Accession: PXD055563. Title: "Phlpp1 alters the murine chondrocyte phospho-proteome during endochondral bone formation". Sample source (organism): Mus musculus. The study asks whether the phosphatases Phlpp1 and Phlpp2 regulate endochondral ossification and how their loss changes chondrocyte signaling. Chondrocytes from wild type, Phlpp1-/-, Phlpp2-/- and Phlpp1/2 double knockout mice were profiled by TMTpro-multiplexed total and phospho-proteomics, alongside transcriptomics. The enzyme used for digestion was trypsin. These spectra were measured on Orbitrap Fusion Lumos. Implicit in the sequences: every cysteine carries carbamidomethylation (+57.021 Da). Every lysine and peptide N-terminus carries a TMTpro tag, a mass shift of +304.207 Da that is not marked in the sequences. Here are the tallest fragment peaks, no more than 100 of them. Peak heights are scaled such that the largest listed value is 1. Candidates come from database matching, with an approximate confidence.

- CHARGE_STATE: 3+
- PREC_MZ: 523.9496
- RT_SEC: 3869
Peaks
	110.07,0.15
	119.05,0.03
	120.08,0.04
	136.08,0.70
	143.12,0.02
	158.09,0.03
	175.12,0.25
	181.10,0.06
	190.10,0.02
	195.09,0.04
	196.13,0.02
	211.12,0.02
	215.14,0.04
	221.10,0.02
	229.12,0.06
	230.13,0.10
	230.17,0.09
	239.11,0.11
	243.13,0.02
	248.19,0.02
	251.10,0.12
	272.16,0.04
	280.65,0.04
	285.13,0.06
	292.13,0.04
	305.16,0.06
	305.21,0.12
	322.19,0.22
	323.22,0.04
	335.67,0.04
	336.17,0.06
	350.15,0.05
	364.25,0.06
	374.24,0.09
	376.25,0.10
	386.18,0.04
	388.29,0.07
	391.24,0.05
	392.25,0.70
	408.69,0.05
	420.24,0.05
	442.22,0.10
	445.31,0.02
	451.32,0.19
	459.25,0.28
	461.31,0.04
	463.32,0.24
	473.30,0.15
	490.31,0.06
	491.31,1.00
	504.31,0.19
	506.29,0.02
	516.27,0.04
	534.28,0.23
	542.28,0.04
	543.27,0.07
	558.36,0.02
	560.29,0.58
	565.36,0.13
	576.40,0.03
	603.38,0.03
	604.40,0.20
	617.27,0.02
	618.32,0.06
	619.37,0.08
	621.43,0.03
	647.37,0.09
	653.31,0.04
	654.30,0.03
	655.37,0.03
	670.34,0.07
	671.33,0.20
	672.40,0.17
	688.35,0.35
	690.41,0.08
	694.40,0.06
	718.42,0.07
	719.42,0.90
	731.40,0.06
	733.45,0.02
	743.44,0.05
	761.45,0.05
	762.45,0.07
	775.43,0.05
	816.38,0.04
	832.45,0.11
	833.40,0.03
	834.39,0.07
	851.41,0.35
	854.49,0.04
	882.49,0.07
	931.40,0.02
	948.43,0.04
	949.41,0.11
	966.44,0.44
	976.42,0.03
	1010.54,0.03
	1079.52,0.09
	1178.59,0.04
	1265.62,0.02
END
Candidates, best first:
1. SVIDYQTHFR	99%
Molecular formula: C65[13C]7H109N17[15N]2O20; Calculated monoisotopic mass: 1568.8272 Da; Precursor mass error: -0.1 ppm; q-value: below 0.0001; Protein: Transmembrane emp24 domain-containing protein 7 (Tmed7, D3YZZ5); Taxon: Mus musculus; Measured neutral mass: 1568.827 Da; Order not shown by the fragments: none
Assignments: 175.12 is y1; 322.19 is y2; 459.25 is y3; 230.13 is y3^2+; 560.29 is y4; 280.65 is y4^2+; 688.35 is y5; 851.41 is y6; 966.44 is y7; 1079.52 is y8; 1178.59 is y9; 392.25 is b1; 491.31 is b2; 604.40 is b3; 719.42 is b4; 882.49 is b5; 1010.54 is b6; 158.09 is y1-NH3; 305.16 is y2-NH3; 442.22 is y3-NH3; 542.28 is y4-H2O; 543.27 is y4-NH3; 670.34 is y5-H2O; 671.33 is y5-NH3; 335.67 is y5-H2O^2+; 336.17 is y5-NH3^2+; 833.40 is y6-H2O; 834.39 is y6-NH3; 948.43 is y7-H2O; 949.41 is y7-NH3; 473.30 is b2-H2O; 364.25 is a1; 463.32 is a2; 576.40 is a3; 854.49 is a5; 211.12 is int. TH-CO; 221.10 is int. TH-H2O; 229.12 is int. ID; 239.11 is int. TH; 285.13 is int. HF; 292.13 is int. YQ; 386.18 is int. THF; 110.07 is H immonium; 120.08 is F immonium; 136.08 is Y immonium; 305.21 is tag ion
Apparently also in the isolation window: AQVSALENK (3+, m/z 523.31): 451.32 is y1; 504.31 is b2; 565.36 is y2; 603.38 is b3; 690.41 is b4; 694.40 is y3; 761.45 is b5